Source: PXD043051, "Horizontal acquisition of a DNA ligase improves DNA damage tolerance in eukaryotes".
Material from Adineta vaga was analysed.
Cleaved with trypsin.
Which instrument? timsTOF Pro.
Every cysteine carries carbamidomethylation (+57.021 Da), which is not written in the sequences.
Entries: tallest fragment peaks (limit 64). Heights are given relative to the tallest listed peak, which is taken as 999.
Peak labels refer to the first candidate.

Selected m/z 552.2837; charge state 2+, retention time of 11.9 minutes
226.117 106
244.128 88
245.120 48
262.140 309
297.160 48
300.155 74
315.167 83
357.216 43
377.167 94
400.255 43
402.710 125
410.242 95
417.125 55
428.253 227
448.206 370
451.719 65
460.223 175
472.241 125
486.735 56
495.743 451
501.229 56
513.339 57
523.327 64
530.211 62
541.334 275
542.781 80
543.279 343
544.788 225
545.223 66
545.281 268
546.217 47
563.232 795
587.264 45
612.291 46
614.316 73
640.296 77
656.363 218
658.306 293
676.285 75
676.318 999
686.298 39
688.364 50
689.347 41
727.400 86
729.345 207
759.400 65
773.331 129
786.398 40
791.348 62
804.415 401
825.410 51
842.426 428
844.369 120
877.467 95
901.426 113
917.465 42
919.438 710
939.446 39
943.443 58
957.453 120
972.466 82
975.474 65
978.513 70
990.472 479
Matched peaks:
| m/z | ion |
|---|---|
| 262.140 | y2 |
| 377.167 | y3 |
| 448.206 | y4 |
| 563.232 | y5 |
| 676.318 | y6 |
| 804.415 | y7 |
| 402.710 | y7^2 |
| 919.438 | y8 |
| 460.223 | y8^2 |
| 990.472 | y9 |
| 495.743 | y9^2 |
| 300.155 | b3 |
| 428.253 | b4 |
| 541.334 | b5 |
| 656.363 | b6 |
| 727.400 | b7 |
| 842.426 | b8 |
| 957.453 | b9 |
| 244.128 | y2-H2O |
| 545.223 | y5-H2O |
| 658.306 | y6-H2O |
| 786.398 | y7-H2O |
| 901.426 | y8-H2O |
| 972.466 | y9-H2O |
| 486.735 | y9-H2O^2 |
| 410.242 | b4-H2O |
| 523.327 | b5-H2O |
| 825.410 | b8-NH3 |
| 939.446 | b9-H2O |
| 400.255 | a4 |
| 513.339 | a5 |
| 543.279 | prec-H2O^2 |
| 315.167 | internal ADK |
| 357.216 | internal DKI |
| 417.125 | internal DADD |
| 472.241 | internal DKID |
Match: LADKIDADDK
Confidence: near certain
Could also be: none found
Mods: none
Precursor mass error: +2.0 ppm
Matched intensity: 77%
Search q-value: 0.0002